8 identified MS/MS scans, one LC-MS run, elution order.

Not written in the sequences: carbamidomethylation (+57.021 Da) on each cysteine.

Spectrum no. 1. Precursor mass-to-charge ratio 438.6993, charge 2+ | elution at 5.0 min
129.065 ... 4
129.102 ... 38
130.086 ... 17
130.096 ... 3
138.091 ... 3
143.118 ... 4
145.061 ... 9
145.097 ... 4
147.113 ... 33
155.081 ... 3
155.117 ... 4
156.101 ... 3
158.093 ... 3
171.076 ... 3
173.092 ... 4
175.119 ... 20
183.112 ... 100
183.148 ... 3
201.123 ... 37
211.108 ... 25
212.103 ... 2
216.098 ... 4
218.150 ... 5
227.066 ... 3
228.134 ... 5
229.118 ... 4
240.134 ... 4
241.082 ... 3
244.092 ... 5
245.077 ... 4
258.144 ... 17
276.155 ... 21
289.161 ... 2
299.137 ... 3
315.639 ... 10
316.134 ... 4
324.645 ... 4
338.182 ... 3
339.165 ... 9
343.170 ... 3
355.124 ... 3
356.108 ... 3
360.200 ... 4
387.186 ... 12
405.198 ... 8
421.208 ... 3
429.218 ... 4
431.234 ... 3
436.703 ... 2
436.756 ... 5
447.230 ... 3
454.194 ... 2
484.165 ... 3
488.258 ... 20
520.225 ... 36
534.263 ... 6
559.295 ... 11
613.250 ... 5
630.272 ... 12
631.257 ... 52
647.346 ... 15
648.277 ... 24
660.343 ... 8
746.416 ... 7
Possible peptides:
- EVQDEEK, very strong, 99%
Calculated monoisotopic mass: 875.3872 Da
Bond coverage: 5 of 6
Observed mass: 875.384 Da
Interpreted peaks:
  129.102 y(1)-H2O
  130.086 y(1)-NH3
  147.113 y(1)
  201.123 a(2)
  211.108 b(2)-H2O
  216.098 QD-CO internal
  227.066 DE-H2O internal
  228.134 VQ internal
  229.118 b(2)
  244.092 QD internal
  245.077 DE internal
  258.144 y(2)-H2O
  276.155 y(2)
  315.639 y(5)-H2O++
  316.134 y(5)-NH3++
  324.645 y(5)++
  339.165 b(3)-H2O
  387.186 y(3)-H2O
  405.198 y(3)
  454.194 b(4)-H2O
  520.225 y(4)
  630.272 y(5)-H2O
  631.257 y(5)-NH3
  648.277 y(5)

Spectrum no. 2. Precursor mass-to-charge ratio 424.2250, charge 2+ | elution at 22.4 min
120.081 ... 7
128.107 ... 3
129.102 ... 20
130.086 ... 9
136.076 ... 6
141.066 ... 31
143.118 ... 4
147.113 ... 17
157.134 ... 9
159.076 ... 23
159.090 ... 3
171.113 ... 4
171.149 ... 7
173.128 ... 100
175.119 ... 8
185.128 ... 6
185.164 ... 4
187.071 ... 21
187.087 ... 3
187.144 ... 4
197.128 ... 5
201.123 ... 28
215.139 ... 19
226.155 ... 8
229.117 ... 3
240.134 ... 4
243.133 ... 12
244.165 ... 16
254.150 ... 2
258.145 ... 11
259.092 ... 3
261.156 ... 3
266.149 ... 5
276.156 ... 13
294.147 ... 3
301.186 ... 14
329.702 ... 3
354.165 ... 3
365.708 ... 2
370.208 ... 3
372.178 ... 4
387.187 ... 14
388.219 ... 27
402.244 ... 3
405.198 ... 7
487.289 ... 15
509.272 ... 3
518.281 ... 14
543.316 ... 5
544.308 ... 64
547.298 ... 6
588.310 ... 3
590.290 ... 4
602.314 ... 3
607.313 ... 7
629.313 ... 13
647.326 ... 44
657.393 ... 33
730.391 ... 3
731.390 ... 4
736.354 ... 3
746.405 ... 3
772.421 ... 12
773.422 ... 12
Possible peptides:
- SLEIEEK, very strong, 99%
Calculated monoisotopic mass: 846.4335 Da
Bond coverage: 5 of 6
Observed mass: 846.435 Da
Interpreted peaks:
  129.102 y(1)-H2O
  130.086 y(1)-NH3
  147.113 y(1)
  173.128 a(2)
  201.123 b(2)
  258.145 y(2)-H2O
  276.156 y(2)
  354.165 EIE-H2O internal
  372.178 EIE internal
  387.187 y(3)-H2O
  405.198 y(3)
  518.281 y(4)
  629.313 y(5)-H2O
  647.326 y(5)

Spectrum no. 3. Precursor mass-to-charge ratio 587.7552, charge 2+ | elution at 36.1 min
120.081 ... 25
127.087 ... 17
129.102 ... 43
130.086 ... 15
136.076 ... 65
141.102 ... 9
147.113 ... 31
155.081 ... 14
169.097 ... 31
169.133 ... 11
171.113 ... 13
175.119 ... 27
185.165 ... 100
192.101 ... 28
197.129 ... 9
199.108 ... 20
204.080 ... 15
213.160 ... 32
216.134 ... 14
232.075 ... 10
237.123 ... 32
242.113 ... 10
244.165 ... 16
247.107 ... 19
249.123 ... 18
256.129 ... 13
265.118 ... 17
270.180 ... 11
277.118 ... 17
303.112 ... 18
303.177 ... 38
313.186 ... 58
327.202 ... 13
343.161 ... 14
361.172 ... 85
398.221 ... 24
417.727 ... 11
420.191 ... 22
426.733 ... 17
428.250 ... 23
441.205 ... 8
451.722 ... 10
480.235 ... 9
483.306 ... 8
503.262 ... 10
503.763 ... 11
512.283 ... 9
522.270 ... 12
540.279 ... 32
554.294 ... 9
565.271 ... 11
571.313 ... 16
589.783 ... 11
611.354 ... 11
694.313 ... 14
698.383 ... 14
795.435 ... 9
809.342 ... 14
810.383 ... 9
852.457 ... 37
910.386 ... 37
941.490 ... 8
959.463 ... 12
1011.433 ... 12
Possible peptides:
- YTTDEFDQR, very strong, 99%
Calculated monoisotopic mass: 1173.4938 Da
Bond coverage: 7 of 8
Observed mass: 1173.496 Da
Interpreted peaks:
  120.081 Imm-F
  136.076 Imm-Y
  175.119 y(1)
  237.123 a(2)
  247.107 b(2)-H2O
  265.118 b(2)
  303.177 y(2)
  565.271 y(4)
  694.313 y(5)
  809.342 y(6)
  910.386 y(7)
  1011.433 y(8)

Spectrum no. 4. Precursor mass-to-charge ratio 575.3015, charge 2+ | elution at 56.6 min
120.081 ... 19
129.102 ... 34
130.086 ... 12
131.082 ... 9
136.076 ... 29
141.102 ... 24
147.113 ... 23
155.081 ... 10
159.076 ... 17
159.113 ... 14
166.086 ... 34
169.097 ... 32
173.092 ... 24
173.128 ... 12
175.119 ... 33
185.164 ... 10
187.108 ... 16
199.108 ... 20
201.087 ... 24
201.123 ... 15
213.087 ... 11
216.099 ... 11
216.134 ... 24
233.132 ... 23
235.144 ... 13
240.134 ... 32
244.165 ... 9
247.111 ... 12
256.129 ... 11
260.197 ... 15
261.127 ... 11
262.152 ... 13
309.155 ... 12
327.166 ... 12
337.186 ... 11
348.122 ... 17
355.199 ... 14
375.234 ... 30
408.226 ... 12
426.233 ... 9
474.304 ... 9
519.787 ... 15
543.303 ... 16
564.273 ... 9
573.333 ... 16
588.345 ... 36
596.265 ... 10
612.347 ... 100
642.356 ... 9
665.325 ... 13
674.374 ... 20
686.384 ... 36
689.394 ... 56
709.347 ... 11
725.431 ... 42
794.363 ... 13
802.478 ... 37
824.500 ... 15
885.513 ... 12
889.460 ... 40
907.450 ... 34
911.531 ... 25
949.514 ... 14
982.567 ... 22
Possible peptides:
- AEM(ox)LTNVISR, very strong, 99%
Calculated monoisotopic mass: 1148.5860 Da
Bond coverage: 8 of 9
Observed mass: 1148.588 Da
Interpreted peaks:
  173.092 a(2)
  175.119 y(1)
  201.087 b(2)
  262.152 y(2)
  348.122 b(3)
  375.234 y(3)
  474.304 y(4)
  543.303 p-CH4SO++
  588.345 y(5)
  689.394 y(6)
  802.478 y(7)
  885.513 y(8)-CH4SO
  949.514 y(8)
Probable co-eluting peptide: APASVLPAATPR [z=2] - b(2) 169.097, b(3) 240.134, b(4) 327.166, b(5) 426.233, y(6) 612.347, y(7) 725.431, y(8) 824.500, y(9) 911.531, y(10) 982.567

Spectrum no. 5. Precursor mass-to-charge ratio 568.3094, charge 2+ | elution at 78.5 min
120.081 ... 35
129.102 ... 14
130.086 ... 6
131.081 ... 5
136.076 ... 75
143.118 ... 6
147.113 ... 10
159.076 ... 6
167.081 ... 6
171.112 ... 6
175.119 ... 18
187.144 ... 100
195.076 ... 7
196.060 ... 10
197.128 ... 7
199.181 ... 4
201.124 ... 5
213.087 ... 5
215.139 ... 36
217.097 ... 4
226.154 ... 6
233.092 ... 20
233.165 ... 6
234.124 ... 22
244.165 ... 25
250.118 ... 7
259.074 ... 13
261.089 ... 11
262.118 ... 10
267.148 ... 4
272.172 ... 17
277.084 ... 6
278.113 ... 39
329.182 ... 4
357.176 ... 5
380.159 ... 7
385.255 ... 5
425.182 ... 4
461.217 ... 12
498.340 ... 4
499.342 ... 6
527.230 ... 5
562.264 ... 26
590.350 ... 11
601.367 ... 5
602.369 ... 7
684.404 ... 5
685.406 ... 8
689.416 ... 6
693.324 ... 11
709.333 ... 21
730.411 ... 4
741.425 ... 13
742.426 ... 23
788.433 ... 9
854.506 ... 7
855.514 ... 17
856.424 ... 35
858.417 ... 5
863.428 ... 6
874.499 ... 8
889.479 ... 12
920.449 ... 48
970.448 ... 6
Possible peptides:
- NFNAVGSVLSK, strong, 90%
Calculated monoisotopic mass: 1134.6033 Da
Bond coverage: 4 of 10
Observed mass: 1134.604 Da
Interpreted peaks:
  120.081 Imm-F
  129.102 y(1)-H2O
  130.086 y(1)-NH3
  147.113 y(1)
  234.124 a(2)
  262.118 b(2)
  590.350 y(6)
  689.416 y(7)
  874.499 y(9)
Probable co-eluting peptide: TLGGLEM(ox)ELR [z=2] - y(1) 175.119, b(2) 215.139, b(4) 329.182, y(5) 693.324, y(7) 863.428, y(8) 920.449

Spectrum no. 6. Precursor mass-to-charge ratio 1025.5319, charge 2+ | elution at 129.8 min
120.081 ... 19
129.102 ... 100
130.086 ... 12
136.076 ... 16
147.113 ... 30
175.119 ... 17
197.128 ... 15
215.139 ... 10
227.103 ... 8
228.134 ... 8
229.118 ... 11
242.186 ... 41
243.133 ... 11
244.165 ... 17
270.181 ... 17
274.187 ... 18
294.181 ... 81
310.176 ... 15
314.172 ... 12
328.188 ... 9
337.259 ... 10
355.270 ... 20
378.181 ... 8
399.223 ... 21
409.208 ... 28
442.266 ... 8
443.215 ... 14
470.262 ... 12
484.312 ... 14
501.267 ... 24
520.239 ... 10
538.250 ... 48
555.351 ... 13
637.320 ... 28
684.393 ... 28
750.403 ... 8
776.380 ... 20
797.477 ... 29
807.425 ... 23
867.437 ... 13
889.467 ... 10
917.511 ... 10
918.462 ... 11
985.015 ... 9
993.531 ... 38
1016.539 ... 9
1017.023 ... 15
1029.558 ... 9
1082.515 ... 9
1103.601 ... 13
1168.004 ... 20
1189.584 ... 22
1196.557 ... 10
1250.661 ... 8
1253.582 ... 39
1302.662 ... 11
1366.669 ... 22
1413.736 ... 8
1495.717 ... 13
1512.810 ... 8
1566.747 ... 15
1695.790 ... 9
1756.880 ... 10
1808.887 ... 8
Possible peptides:
- LKLEAELGNM(ox)QGLVEDFK, very strong, 99%
Calculated monoisotopic mass: 2049.0452 Da
Bond coverage: 15 of 17
Observed mass: 2049.049 Da
Interpreted peaks:
  120.081 Imm-F
  129.102 y(1)-H2O
  130.086 y(1)-NH3
  147.113 y(1)
  215.139 LE-CO internal
  229.118 VE internal
  242.186 b(2)
  243.133 LE internal
  270.181 GLV internal
  294.181 y(2)
  314.172 LEA internal
  337.259 b(3)-H2O
  355.270 b(3)
  399.223 GLVE internal
  409.208 y(3)
  442.266 KLEA internal
  443.215 LEAE internal
  484.312 b(4)
  520.239 y(4)-H2O
  538.250 y(4)
  555.351 b(5)
  637.320 y(5)
  684.393 b(6)
  750.403 y(6)
  797.477 b(7)
  807.425 y(7)
  918.462 y(8)-NH3
  993.531 p-CH4SO++
  1017.023 p-NH3++
  1082.515 y(9)
  1189.584 y(11)-CH4SO
  1196.557 y(10)
  1253.582 y(11)
  1302.662 y(12)-CH4SO
  1366.669 y(12)
  1413.736 b(13)
  1495.717 y(13)
  1512.810 b(14)
  1566.747 y(14)
  1695.790 y(15)
  1756.880 b(16)
  1808.887 y(16)

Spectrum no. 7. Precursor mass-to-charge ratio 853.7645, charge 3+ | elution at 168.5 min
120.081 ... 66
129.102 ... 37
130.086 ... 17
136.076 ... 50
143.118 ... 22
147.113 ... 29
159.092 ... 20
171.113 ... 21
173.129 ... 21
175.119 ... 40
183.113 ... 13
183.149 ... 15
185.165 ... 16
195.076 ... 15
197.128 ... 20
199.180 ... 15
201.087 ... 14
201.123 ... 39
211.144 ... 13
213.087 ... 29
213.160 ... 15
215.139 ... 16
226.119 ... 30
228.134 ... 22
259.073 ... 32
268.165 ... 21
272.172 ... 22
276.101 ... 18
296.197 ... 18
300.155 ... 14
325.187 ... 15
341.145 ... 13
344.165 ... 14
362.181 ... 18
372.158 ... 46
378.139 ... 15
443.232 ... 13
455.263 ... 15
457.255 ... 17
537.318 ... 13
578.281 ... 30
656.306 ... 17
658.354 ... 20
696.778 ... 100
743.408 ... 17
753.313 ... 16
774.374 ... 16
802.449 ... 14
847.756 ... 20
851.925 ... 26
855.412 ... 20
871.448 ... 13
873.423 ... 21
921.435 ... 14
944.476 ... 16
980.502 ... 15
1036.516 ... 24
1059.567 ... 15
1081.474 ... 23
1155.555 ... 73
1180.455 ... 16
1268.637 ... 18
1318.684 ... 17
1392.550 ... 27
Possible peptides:
- QM(ox)LVNAFTEQILPHFSTEGPQR, strong, 90%
Calculated monoisotopic mass: 2558.2588 Da
Bond coverage: 7 of 21
Observed mass: 2558.272 Da
Interpreted peaks:
  120.081 Imm-F
  175.119 y(1)
  259.073 b(2)-NH3
  276.101 b(2)
  325.187 b(3)-CH4SO
  372.158 b(3)-NH3
  457.255 y(4)
  578.281 y(10)++
  656.306 b(6)-NH3
  774.374 y(7)
  847.756 p-H2O+++
  1036.516 y(18)++
  1155.555 y(10)
  1268.637 y(11)

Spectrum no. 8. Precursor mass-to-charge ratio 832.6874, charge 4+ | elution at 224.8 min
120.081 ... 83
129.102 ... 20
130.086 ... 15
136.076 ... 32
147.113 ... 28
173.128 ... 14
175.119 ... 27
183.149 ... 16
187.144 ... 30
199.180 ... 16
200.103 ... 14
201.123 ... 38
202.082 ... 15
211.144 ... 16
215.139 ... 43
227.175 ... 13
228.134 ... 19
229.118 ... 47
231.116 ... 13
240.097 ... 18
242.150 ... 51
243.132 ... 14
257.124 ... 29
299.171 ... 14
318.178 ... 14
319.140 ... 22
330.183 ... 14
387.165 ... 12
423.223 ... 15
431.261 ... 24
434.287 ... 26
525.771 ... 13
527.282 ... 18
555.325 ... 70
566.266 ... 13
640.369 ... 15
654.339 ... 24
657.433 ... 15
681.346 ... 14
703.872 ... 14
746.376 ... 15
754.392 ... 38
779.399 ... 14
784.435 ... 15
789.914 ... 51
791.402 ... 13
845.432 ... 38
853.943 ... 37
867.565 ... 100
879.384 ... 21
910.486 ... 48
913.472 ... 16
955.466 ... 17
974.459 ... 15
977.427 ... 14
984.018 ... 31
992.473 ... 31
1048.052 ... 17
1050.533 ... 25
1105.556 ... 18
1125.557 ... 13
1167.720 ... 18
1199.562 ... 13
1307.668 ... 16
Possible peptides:
- FTVAM(ox)SPELIQQFLQATVSGLHETQPPSVR, very strong, 99%
Calculated monoisotopic mass: 3326.6969 Da
Bond coverage: 17 of 29
Observed mass: 3326.720 Da
Interpreted peaks:
  120.081 Imm-F
  173.128 TV-CO internal
  175.119 y(1)
  199.180 LI-CO internal
  200.103 QA internal
  201.123 TV internal
  215.139 EL-CO internal
  227.175 LI internal
  231.116 b(2)-H2O
  242.150 IQ internal
  243.132 EL internal
  257.124 QQ internal
  330.183 b(3)-H2O
  525.771 y(9)++
  555.325 y(5)
  566.266 b(5)
  654.339 y(12)++
  703.872 y(13)++
  754.392 y(14)++
  784.435 y(7)
  789.914 y(15)++
  845.432 y(16)-NH3++
  853.943 y(16)++
  879.384 b(8)
  910.486 y(17)++
  913.472 y(8)
  974.459 b(9)-H2O
  984.018 y(18)++
  992.473 b(9)
  1048.052 y(19)++
  1050.533 y(9)
  1105.556 b(10)
  1307.668 y(12)
Probable co-eluting peptide: VELNALMTDETISNVPILILGNK [z=3] - y(1) 147.113, b(2) 229.118, y(3) 318.178, y(4) 431.261, b(5) 527.282, b(6) 640.369, y(6) 657.433, y(8) 867.565

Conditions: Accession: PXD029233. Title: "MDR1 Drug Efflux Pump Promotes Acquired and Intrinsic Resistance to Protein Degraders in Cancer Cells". Source species: Homo sapiens. Sample conditions: strain: SUM159; material: cancer cells; resistance: MZ1-resistant; extract: total proteome. Enzyme: trypsin. Spectra were acquired by HCD fragmentation.